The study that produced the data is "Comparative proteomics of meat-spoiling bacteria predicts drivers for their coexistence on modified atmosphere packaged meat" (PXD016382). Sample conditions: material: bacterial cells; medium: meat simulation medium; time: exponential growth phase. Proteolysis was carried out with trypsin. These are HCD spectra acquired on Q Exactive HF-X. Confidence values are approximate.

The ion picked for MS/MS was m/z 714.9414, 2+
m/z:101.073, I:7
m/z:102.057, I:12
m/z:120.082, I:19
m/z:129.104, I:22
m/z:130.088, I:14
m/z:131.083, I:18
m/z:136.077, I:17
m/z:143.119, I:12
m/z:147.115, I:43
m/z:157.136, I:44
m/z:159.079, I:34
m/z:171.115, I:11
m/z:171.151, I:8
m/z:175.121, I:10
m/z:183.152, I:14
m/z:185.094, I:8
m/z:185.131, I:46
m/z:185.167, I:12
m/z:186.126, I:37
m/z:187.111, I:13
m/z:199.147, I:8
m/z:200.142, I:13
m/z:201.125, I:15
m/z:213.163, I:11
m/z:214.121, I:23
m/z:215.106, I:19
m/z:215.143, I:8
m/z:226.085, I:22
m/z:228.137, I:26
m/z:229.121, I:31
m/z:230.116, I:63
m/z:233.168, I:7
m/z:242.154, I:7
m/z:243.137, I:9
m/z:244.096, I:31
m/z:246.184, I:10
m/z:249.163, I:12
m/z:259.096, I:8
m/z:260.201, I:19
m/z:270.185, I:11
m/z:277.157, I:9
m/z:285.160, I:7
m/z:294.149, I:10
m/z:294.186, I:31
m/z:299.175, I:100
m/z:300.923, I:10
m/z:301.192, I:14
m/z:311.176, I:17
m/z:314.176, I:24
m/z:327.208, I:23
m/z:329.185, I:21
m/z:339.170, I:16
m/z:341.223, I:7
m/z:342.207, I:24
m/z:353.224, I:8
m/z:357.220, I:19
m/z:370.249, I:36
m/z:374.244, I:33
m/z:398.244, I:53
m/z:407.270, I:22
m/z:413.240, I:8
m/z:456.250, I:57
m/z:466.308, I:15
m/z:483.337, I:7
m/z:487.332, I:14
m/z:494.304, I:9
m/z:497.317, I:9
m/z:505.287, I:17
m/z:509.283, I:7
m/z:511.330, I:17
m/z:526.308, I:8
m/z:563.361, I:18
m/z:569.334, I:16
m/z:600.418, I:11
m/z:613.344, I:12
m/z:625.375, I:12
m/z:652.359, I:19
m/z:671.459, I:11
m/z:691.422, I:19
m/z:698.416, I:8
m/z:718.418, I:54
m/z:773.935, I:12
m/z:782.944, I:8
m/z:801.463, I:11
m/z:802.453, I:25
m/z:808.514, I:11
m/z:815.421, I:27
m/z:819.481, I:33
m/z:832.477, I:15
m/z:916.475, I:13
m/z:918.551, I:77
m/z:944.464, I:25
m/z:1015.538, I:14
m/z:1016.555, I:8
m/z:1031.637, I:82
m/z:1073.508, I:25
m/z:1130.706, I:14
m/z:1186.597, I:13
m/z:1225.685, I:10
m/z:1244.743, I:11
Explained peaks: 147.12 y(1) +K, 294.19 y(2) +F, 407.27 y(3) +I, 563.36 y(5) +GV, 691.42 y(6) +Q, 819.48 y(7) +Q, 918.55 y(8) +V, 1031.64 y(9) +L, 1130.71 y(10) +V, 1244.74 y(11) +N, 185.13 b(2) +AL, 299.18 b(3) +N, 398.24 b(4) +V, 511.33 b(5) +L, 129.10 y(1)-H2O, 130.09 y(1)-NH3, 277.16 y(2)-NH3, 802.45 y(7)-NH3, 494.30 b(5)-NH3, 157.14 a(2), 370.25 a(4), 483.34 a(5), 270.19 int GVI, 285.16 int QGV, 327.21 int LNV, 341.22 int LVQ, 101.07 imm Q, 120.08 imm F
Sequence: ALNVLVQQGVIFK
Estimated confidence: very high
Molecular formula: C67H113N17O17; Theoretical neutral mass: 1427.8500 Da; Intensity explained: 40%; Cleavages seen: 10 of 12; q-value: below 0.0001; Neutral mass: 1427.868 Da; Order not fixed by the main ion series: A1-L2, G9-V10
Likely interfering peptide: ENLEEYFMQVK, charge 2, m/z 715.35; its peaks: 244.10 b(2), 246.18 y(2), 374.24 y(3), 505.29 y(4), 652.36 y(5), 815.42 y(6), 944.46 y(7), 1073.51 y(8), 1186.60 y(9)